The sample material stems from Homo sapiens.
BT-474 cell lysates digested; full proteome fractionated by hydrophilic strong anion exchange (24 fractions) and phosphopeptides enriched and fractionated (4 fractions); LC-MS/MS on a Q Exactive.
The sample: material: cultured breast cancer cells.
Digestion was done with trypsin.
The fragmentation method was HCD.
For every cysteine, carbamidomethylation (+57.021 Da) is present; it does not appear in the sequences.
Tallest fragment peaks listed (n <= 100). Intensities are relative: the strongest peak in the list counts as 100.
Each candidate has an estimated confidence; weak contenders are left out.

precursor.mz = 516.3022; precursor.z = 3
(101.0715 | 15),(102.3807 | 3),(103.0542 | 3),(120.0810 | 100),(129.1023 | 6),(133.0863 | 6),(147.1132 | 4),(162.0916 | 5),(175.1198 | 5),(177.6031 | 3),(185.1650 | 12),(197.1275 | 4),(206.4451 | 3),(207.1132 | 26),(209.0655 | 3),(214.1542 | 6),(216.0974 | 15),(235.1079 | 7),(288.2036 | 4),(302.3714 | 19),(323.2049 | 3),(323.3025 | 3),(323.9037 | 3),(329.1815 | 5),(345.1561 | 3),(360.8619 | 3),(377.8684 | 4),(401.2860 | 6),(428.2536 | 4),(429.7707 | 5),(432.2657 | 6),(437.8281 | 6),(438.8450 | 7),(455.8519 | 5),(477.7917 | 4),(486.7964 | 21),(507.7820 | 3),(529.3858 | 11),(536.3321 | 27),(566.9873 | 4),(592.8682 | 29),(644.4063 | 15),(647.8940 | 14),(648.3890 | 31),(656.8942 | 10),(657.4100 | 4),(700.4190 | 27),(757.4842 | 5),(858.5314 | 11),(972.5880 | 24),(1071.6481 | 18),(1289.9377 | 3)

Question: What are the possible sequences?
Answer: {"FSQIVNTLDKLIR": 0.99}

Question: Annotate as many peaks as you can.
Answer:
175.1198 y1
288.2036 y2
401.2860 y3
529.3858 y4
644.4063 y5
757.4842 y6
858.5314 y7
429.7707 y7++
972.5880 y8
486.7964 y8++
1071.6481 y9
536.3321 y9++
592.8682 y10++
656.8942 y11++
700.4190 y12++
235.1079 b2
477.7917 y8-H2O++
647.8940 y11-H2O++
648.3890 y11-NH3++
345.1561 b3-H2O
207.1132 a2
216.0974 internal SQ
329.1815 internal SQI
101.0715 imm. Q
120.0810 imm. F

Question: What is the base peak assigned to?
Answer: For m/z 120.0810, the assignment is imm. F: the immonium ion of phenylalanine.

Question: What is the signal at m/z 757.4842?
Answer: The peak at m/z 757.4842 is the ion y6, which here means the last 6 residues (LDKLIR), charge 1+.

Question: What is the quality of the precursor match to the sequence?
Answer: Taking 516.3032 as the calculated m/z, the error equals -2.0 ppm.

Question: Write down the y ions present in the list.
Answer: y1, y2, y3, y4, y5, y6, y7, y8, y9, y10, y11 and y12.